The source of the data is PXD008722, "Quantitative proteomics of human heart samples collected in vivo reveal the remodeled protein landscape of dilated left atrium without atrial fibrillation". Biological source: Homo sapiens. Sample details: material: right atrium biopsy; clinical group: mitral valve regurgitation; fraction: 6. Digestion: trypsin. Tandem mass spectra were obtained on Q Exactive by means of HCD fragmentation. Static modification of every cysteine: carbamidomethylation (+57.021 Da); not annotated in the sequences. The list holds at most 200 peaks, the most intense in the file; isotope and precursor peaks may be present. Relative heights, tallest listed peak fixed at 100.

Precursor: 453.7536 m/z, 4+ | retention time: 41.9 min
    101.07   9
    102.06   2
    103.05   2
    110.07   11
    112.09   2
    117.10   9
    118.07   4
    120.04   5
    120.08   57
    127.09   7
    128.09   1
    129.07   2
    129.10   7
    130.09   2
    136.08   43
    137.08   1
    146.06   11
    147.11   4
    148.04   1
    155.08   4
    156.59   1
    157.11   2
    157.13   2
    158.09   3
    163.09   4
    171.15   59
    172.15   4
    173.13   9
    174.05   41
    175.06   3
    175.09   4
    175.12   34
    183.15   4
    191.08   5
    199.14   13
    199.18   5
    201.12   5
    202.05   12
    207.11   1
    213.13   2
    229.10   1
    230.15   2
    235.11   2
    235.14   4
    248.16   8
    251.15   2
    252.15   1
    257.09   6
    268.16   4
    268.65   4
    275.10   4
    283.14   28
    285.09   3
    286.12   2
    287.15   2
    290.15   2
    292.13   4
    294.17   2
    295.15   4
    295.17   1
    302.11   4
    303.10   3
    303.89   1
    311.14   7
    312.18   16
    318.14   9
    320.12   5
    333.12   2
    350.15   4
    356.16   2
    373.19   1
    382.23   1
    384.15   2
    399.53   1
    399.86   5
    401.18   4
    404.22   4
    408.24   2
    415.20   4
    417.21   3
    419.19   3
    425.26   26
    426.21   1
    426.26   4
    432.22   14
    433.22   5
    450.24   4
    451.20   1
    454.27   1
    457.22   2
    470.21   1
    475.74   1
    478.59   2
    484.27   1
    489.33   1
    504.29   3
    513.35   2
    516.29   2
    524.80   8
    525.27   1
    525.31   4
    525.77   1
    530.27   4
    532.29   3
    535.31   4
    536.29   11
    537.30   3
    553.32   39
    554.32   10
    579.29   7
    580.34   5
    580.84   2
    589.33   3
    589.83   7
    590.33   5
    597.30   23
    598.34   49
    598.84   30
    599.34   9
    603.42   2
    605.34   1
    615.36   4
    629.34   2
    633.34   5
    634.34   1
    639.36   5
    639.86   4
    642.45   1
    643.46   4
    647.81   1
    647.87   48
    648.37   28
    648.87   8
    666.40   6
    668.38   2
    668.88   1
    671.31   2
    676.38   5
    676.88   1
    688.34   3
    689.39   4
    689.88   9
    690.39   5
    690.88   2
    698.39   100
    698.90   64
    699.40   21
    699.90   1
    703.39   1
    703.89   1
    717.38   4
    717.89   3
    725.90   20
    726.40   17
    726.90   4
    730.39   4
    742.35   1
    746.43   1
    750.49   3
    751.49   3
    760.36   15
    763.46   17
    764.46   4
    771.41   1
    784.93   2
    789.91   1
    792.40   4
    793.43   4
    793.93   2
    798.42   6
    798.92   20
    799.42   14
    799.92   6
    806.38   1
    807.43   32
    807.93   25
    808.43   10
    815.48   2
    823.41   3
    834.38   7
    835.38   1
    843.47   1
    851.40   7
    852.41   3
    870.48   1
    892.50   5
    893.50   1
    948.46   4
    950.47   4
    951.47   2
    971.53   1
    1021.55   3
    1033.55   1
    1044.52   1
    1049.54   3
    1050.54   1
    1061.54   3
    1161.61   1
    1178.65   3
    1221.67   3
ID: VVW[Dioxidation]TVFREPIQLHR
Confidence: probable
Modifications: dioxidation on W3; Mass error: +0.6 ppm; Intensity explained: 65%; Bonds covered: 12 of 13; Protein: Carbonic anhydrase 4 (CA4, P22748); Protein positions: 233-246; Taxon: Homo sapiens; Stretches of unproven order: none
Ions assigned: 101.07: imm. Q, 102.06: imm. E, 110.07: imm. H, 112.09: imm. R-NH3, 120.08: imm. F, 156.59: y(2)^2, 157.11: y(1)-H2O, 158.09: y(1)-NH3, 171.15: a(2), 172.15: a(2) isotope, 173.13: int(TV-CO), 175.12: y(1), 199.14: b(2), 201.12: int(TV), 213.13: y(3)^2, 251.15: int(LH), 268.65: y(4)-NH3^2, 290.15: int(VW[Dioxidation]-CO), 292.13: int(W[Dioxidation]T-CO), 294.17: y(2)-H2O, 295.15: y(2)-NH3, 302.11: int(W[Dioxidation]T-H2O), 312.18: y(2), 318.14: int(VW[Dioxidation]), 320.12: int(W[Dioxidation]T), 382.23: y(6)^2, 401.18: int(VW[Dioxidation]T-H2O), 408.24: y(3)-NH3, 417.21: b(3), 419.19: int(VW[Dioxidation]T), 425.26: y(3), 426.26: y(3) isotope, 433.22: int(FRE), 504.29: int(TVFR), 516.29: y(8)-NH3^2, 524.80: y(8)^2, 525.27: b(8)^2, 525.31: y(8)^2 isotope, 525.77: b(8)^2 isotope, 530.27: int(FREP), 532.29: int(VFRE), 535.31: y(4)-H2O, 536.29: y(4)-NH3, 537.30: y(4)-NH3 isotope, 553.32: y(4), 554.32: y(4) isotope, 589.33: y(9)-H2O^2, 589.83: y(9)-NH3^2, 590.33: y(9)-NH3^2 isotope, 598.34: y(9)^2, 598.84: y(9)^2 isotope, 599.34: y(9)^2 2nd isotope, 639.36: y(10)-NH3^2, 639.86: y(10)-NH3^2 isotope, 647.87: y(10)^2, 648.37: y(10)^2 isotope, 648.87: y(10)^2 2nd isotope, 666.40: y(5), 689.39: y(11)-H2O^2, 689.88: y(11)-NH3^2, 690.39: y(11)-NH3^2 isotope, 690.88: y(11)-NH3^2 2nd isotope, 698.39: y(11)^2, 698.90: y(11)^2 isotope, 699.40: y(11)^2 2nd isotope, 699.90: y(11)^2 3rd isotope, 746.43: y(6)-NH3, 763.46: y(6), 764.46: y(6) isotope, 798.42: y(12)-H2O^2, 798.92: y(12)-NH3^2, 799.42: y(12)-NH3^2 isotope, 799.92: y(12)-NH3^2 2nd isotope, 807.43: y(12)^2, 807.93: y(12)^2 isotope, 808.43: y(12)^2 2nd isotope, 892.50: y(7), 893.50: y(7) isotope, 1021.55: a(8), 1049.54: b(8), 1050.54: b(8) isotope, 1178.65: y(9)-NH3